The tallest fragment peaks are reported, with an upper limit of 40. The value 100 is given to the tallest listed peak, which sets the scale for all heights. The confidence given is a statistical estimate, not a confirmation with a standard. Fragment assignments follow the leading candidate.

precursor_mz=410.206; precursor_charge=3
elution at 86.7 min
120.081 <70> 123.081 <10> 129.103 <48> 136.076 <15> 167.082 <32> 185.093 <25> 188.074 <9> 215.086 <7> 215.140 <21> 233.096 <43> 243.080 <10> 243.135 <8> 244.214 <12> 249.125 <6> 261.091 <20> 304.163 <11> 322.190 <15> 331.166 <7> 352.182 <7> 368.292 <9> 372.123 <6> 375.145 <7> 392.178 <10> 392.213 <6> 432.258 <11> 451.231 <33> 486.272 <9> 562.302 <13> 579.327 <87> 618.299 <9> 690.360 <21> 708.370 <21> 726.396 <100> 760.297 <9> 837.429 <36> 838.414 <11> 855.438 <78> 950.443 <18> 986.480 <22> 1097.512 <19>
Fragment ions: 322.190 [y_2], 451.231 [y_3], 579.327 [y_4], 726.396 [y_5], 855.438 [y_6], 986.480 [y_7], 243.135 [b_2], 562.302 [y_4-NH3], 837.429 [y_6-H2O], 838.414 [y_6-NH3], 1097.512 [y_8-H2O], 215.140 [a_2], 233.096 [internal EM-CO], 243.080 [internal EM-H2O], 261.091 [internal EM], 120.081 [Imm-F]
Possible peptides:
  LEMEFKERF | firm, 99%
PTMs: none; Chemical formula: C56H85N13O16S; Calculated mass: 1227.5958 Da; Share of listed intensity explained: 64%; Source protein: Integrator complex subunit 1 (INTS1, Q8N201); Residues: 529-537; Protein's organism: Homo sapiens; Observed mass: 1227.596 Da; Residues whose order the peaks leave open: L1-E2, R8-F9

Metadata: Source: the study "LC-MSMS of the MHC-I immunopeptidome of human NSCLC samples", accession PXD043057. The sample was sourced from Homo sapiens. Experimental condition: material: lung tumor tissue; clinical group: non-small cell lung carcinoma; extract: MHC class I immunoprecipitation (W6/32), eluted peptides. The peptides were measured without protease digestion. Spectra were acquired on orbitrap.